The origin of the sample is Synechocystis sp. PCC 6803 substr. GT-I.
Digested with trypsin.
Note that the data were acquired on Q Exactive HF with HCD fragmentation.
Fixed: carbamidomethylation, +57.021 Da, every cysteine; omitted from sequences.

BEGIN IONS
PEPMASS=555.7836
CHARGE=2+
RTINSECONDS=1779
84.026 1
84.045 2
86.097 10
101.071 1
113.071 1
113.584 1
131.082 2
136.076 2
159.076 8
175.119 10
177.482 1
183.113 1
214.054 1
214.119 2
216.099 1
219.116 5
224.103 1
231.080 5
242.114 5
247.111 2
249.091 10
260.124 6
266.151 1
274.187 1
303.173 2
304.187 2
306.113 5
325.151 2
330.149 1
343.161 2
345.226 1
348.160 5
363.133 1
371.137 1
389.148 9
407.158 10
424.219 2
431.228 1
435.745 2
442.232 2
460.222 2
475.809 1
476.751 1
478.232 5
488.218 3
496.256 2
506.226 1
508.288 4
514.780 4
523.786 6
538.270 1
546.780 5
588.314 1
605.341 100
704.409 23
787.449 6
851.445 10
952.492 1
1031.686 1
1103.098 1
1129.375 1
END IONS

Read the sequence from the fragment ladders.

A precursor at m/z 555.7836 with charge 2+ means a neutral mass of 1109.553 Da.

Here is the y series, read from the C-terminus and starting from water plus a proton (19.018):
y1 175.119: +156.101 = R
y2 274.187: +99.068 = V
y3 345.226: +71.039 = A
y4 508.288: +163.062 = Y
y5 605.341: +97.053 = P
y6 704.409: +99.068 = V
y7 851.445: +147.036 = M(+15.99)
y8 952.492: +101.047 = T
Spacing between the final y ion and MH+: 158.07 = a mass that would fit A + S, or G + T

Start at 1.007 (a proton) and follow the b series from the N-terminus:
b2 159.076: +158.069 = a mass that would fit A + S, or G + T
b3 260.124: +101.048 = T
b4 407.158: +147.034 = M(+15.99)
b5 506.226: +99.068 = V

That gives <158.069>TM(+15.99)VPYAVR; these steps do not settle the rest.

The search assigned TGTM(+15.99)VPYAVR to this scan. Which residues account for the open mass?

158.069 Da is TG, whose residues add up to 158.069.
Whole peptide: calculated 1109.554 Da, measured 1109.553.

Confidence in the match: firm
Interpreted peaks:
a(2)	131.08
immonium Y	136.08
b(2)	159.08
y(1)	175.12
internal-M(+15.99)V-CO	219.12
internal-TM(+15.99)-H2O	231.08
b(3)-H2O	242.11
internal-M(+15.99)V	247.11
internal-TM(+15.99)	249.09
b(3)	260.12
y(2)	274.19
y(5)²⁺	303.17
internal-GTM(+15.99)	306.11
internal-TM(+15.99)V-H2O	330.15
b(4)-CH4SO	343.16
y(3)	345.23
internal-TM(+15.99)V	348.16
b(4)-H2O	389.15
b(4)	407.16
internal-VPYA	431.23
b(5)-CH4SO	442.23
y(8)²⁺	476.75
a(5)	478.23
b(5)-H2O	488.22
y(9)-H2O²⁺	496.26
b(5)	506.23
y(4)	508.29
parent-CH4SO²⁺	523.79
parent-H2O²⁺	546.78
y(5)-NH3	588.31
y(5)	605.34
y(6)	704.41
y(7)-CH4SO	787.45
y(7)	851.45
y(8)	952.49